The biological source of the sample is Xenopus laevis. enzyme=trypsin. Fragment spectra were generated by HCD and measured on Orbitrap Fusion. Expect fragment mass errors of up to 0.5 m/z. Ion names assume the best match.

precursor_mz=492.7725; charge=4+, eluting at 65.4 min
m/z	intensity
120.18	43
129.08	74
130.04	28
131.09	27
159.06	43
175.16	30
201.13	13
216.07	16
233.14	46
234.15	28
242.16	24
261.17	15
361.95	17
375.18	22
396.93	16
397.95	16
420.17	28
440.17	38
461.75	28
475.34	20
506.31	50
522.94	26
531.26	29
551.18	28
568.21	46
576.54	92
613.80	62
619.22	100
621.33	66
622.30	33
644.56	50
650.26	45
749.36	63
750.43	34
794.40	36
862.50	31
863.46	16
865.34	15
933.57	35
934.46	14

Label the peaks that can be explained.
imm F 120.18, y1 175.16, b2 242.16, y6 2+ 375.18, y10 3+ 397.95, y4 506.31, y9 2+ 531.26, y15 3+ 576.54, y16 3+ 619.22, y5 621.33, y5 isotope 622.30, y11 2+ 644.56, y6 749.36, y7 862.50, y7 isotope 863.46, y8 933.57, y8 isotope 934.46

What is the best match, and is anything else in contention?
IQARPDPEQALKDFLAR - near certain

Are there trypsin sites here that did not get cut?
Missed after K12; count 1.

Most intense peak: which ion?
The annotation at m/z 619.22 is y16 3+, which stands for the last 16 residues (QARPDPEQALKDFLAR), charge 3+.